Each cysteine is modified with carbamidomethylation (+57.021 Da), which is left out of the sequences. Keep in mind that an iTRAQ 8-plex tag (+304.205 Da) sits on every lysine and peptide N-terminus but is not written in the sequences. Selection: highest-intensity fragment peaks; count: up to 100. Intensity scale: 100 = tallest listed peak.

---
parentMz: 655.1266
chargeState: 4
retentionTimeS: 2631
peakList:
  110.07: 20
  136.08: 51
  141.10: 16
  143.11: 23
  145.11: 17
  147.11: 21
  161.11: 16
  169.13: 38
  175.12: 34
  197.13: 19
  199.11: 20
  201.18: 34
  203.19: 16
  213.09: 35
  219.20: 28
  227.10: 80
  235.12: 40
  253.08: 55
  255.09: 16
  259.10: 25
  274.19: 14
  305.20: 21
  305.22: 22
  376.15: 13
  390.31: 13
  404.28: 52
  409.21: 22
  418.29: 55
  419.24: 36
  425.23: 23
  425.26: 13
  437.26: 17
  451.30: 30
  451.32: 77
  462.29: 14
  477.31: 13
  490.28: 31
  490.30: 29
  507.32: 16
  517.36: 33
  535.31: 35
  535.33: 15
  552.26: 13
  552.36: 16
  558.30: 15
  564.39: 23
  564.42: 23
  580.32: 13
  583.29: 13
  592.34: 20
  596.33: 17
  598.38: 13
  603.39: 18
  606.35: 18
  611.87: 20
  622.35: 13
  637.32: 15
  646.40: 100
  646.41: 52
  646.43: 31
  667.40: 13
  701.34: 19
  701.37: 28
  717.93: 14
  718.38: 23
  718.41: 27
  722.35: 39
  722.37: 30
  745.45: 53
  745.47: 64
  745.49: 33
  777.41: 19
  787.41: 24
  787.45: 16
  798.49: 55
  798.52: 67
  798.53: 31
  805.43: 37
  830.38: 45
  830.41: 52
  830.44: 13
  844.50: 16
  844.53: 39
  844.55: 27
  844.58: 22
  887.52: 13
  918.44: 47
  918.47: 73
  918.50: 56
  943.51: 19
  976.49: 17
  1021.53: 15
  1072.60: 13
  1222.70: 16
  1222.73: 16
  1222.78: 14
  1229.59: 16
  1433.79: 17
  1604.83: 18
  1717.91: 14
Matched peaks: 451.32 y1+; 564.39 y2+; 798.52 y4+; 1222.73 y8+; 611.87 y8++; 717.93 y10++; 418.29 b1+; 517.36 b2+; 646.41 b3+; 745.47 b4+; 844.55 b5+; 274.19 y2-NH3++; 390.31 a1+; 110.07 imm(H)
Interpretation: LVEVVPELPDPVLDPHIK
Chance of being right: 99%
PTMs: only the fixed ones
Theoretical neutral mass: 2616.5352 Da
Backbone bonds with an ion: 10 of 17
Order not shown by the fragments: P6-L8, P9-D10, P11-D14, P15-H16

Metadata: The biological source of the sample is Arachis hypogaea. Sample conditions: run type: fraction series; material: shell; extract: high-pH reversed-phase peptide fraction; itraq channels: mixed treatment conditions. The protein sample was treated with trypsin for digestion. What were the spectra measured on? TripleTOF 5600.